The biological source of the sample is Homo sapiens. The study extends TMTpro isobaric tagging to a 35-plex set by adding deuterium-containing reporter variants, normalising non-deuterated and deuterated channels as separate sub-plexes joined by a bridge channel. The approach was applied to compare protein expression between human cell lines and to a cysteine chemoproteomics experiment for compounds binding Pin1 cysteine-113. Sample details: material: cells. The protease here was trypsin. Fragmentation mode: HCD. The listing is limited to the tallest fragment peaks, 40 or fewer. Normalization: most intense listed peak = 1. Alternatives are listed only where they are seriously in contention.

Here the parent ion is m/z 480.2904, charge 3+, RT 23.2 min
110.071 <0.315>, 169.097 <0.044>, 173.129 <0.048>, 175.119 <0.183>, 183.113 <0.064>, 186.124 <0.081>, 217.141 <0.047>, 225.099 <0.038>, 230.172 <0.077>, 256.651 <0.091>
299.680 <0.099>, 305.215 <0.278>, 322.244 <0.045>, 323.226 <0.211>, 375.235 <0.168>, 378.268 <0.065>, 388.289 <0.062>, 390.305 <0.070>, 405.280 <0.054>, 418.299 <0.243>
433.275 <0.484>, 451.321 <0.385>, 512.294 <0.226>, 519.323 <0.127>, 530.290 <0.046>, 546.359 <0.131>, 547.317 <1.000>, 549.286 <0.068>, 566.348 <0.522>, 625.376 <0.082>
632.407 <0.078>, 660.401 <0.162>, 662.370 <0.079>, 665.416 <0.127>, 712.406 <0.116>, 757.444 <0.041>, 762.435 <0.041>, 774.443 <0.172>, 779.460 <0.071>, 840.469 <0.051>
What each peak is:
305.215,tag ion
405.280,a1
433.275,b1
451.321,y1
519.323,a2
530.290,b2-NH3
547.317,b2
566.348,y2
632.407,a3
660.401,b3
665.416,y3
762.435,y4-NH3
774.443,b4
779.460,y4
Candidates, best first:
1. (+304.21)-QNLNVDK(+304.21), probability 0.99
Chemical formula: C50[13C]14H109N13[15N]4O19
Theoretical neutral mass: 1437.8437 Da
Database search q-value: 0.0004
Source protein: Hyaluronan mediated motility receptor (HMMR, O75330)
Protein's organism: Homo sapiens
Order not fixed by the main ion series: none